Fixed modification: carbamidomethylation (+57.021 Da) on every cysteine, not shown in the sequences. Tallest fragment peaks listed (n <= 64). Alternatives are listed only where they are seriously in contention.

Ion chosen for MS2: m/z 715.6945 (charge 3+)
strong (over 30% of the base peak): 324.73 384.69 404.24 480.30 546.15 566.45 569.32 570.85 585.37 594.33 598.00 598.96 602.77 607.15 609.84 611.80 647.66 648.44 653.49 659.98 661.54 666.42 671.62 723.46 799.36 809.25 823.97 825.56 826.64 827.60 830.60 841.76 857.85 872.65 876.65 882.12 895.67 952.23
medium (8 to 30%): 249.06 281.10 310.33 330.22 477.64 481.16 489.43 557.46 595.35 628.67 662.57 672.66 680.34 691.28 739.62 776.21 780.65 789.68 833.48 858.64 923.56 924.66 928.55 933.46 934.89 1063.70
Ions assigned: {"y4": 480.30, "b11 2+": 611.80, "b7": 647.66, "b12 2+": 661.54, "y5": 666.42, "y6": 723.46, "y13-H2O 2+": 789.68, "b15 2+": 833.48, "b9": 876.65, "y8": 923.56, "b17-H2O 2+ or b17-NH3 2+": 934.89}
Suggested sequence: AGPPRAPQTCWVTGWGYLK
Confidence in the match: probable, 90%
Mods: only the fixed ones
Elemental formula: C99H145N27O25S
Calculated monoisotopic mass: 2144.0626 Da
Bond coverage: 7 of 18
Measured neutral mass: 2144.062 Da

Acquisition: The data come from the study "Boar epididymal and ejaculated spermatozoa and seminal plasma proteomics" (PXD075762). The material is from Sus scrofa domesticus. Conditions of this sample: strain: Pietrain; material: epididymal spermatozoa; health: mature fertile; fraction: gel band 16; extract: SDS extraction, SDS-PAGE in-gel tryptic digest. enzyme=trypsin. Acquired on LTQ Orbitrap Velos with CID. Fragment masses are of low resolution, good to about 0.5 m/z.